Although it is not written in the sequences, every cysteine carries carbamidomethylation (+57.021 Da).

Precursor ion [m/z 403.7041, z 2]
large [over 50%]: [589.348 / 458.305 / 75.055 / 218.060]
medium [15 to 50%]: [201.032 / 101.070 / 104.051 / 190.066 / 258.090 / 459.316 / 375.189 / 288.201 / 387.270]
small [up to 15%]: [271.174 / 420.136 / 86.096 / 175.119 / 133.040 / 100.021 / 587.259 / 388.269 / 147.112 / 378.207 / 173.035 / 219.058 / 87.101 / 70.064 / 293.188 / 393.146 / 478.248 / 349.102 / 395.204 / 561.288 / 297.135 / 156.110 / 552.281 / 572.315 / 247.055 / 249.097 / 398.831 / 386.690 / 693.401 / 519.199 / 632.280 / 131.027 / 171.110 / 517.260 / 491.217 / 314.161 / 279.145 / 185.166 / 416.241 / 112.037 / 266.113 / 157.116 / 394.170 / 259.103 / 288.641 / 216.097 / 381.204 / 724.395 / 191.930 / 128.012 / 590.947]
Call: GCMAVIR (prob. 99%)
Modified residues: only the fixed ones | Formula: C32H59N11O9S2 | Monoisotopic mass: 805.3939 Da | Protein: Copper-containing nitrite reductase (aniA, I3R6L2) | Taxon: Haloferax mediterranei | Observed mass: 805.394 Da | Order not fixed by the main ion series: none
Fragment assignments: 589.348 [y5], 458.305 [y4], 218.060 [b2], 104.051 [imm(M)], 190.066 [a2], 375.189 [y6++], 288.201 [y2], 387.270 [y3], 271.174 [y2-NH3], 420.136 [b4], 86.096 [imm(L/I)], 175.119 [y1], 349.102 [b3], 572.315 [y5-NH3], 519.199 [b5], 632.280 [b6]

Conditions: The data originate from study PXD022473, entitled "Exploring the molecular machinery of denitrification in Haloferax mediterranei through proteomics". Origin (species): Haloferax mediterranei ATCC 33500. The sample: strain: R-4 (ATCC 33500); material: membrane fraction (detergent micelles); genotype: wild type; treatment: anaerobic with 50 mM nitrate (denitrifying); time: 6 days anaerobic incubation; medium: 20% salt water with 0.5% yeast extract; extract: Triton X-100 solubilised membrane proteins; method: reversed-phase peptide LC, positive ESI QTOF, Auto MS/MS. Proteolytic enzyme: trypsin. Fragmentation = CID.